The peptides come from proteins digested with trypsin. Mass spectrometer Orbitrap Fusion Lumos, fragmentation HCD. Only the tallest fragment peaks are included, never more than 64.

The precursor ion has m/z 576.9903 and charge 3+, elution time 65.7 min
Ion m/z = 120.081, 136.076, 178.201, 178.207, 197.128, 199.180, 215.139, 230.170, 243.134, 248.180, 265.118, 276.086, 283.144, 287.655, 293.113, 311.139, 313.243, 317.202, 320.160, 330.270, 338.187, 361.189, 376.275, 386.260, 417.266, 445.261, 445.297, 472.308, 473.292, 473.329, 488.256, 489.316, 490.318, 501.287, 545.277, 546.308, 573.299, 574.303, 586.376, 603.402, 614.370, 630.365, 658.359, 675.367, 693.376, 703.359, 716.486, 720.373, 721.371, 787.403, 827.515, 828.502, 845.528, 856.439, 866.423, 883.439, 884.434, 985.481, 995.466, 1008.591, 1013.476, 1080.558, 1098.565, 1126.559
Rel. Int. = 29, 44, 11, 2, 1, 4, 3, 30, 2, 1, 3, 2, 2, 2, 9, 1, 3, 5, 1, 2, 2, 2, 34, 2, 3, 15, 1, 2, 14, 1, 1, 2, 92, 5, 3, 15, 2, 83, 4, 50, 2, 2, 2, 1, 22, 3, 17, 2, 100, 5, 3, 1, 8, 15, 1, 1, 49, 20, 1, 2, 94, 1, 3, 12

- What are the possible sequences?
  (+229.16)-SQEFYELLNK(+229.16)
Estimated confidence: 99%

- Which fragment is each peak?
  376.28 y1; 490.32 y2; 603.40 y3; 716.49 y4; 845.53 y5; 1008.59 y6; 317.20 b1; 445.26 b2; 574.30 b3; 721.37 b4; 884.43 b5; 1013.48 b6; 1126.56 b7; 472.31 y2-H2O; 473.29 y2-NH3; 586.38 y3-NH3; 827.52 y5-H2O; 828.50 y5-NH3; 703.36 b4-H2O; 866.42 b5-H2O; 995.47 b6-H2O; 417.27 a2; 546.31 a3; 693.38 a4; 856.44 a5; 985.48 a6; 1098.57 a7; 215.14 internal EL-CO; 243.13 internal EL; 265.12 internal YE-CO; 283.14 internal FY-CO; 293.11 internal YE; 311.14 internal FY; 120.08 imm(F); 136.08 imm(Y); 230.17 whole tag

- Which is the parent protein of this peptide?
  Iodotyrosine deiodinase 1 (Iyd, Q9DCX8), residues 86 to 95.

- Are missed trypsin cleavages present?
  No, none.

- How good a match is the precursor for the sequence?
  Error -0.5 ppm vs. calculated m/z 576.9906.